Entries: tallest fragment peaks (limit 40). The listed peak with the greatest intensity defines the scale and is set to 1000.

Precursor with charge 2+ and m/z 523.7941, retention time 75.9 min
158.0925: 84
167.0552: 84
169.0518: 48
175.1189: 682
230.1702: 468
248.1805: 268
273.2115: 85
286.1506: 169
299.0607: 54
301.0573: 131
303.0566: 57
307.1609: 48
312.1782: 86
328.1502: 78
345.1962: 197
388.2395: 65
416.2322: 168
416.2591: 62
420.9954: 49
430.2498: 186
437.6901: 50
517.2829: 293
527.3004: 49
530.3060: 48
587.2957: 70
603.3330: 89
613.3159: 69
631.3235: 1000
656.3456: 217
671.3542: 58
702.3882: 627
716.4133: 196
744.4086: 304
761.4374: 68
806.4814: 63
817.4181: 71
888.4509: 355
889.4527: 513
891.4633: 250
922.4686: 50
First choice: (+229.16)-DATNIQR - 0.99
Matched intensity: 60%; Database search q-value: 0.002; Source protein: Spectrin alpha chain, erythrocytic 1 (SPTA1, P02549); Position in protein: 1530-1536; Species: Homo sapiens; Neutral mass: 1045.574 Da
Assignments:
y1 175.1189
y3 416.2591
y4 530.3060
y6 702.3882
b1 345.1962
b2 416.2322
b3 517.2829
b4 631.3235
b5 744.4086
y1-NH3 158.0925
y2-NH3 286.1506
b4-H2O 613.3159
a2 388.2395
a4 603.3330
a5 716.4133
intact tag 230.1702

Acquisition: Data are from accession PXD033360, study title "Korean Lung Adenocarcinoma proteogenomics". Sample origin: Homo sapiens. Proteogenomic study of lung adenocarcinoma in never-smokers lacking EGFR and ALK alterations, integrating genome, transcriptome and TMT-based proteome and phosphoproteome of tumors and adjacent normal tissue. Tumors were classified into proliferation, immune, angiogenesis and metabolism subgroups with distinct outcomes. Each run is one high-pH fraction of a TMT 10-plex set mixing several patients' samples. Sample conditions: material: lung tissue; clinical group: never-smoker lung adenocarcinoma without EGFR or ALK alteration; extract: tryptic peptides, high-pH reversed-phase fraction, global proteome; fraction: 19. The proteins were cleaved with trypsin. Recorded with HCD fragmentation (instrument: Q Exactive).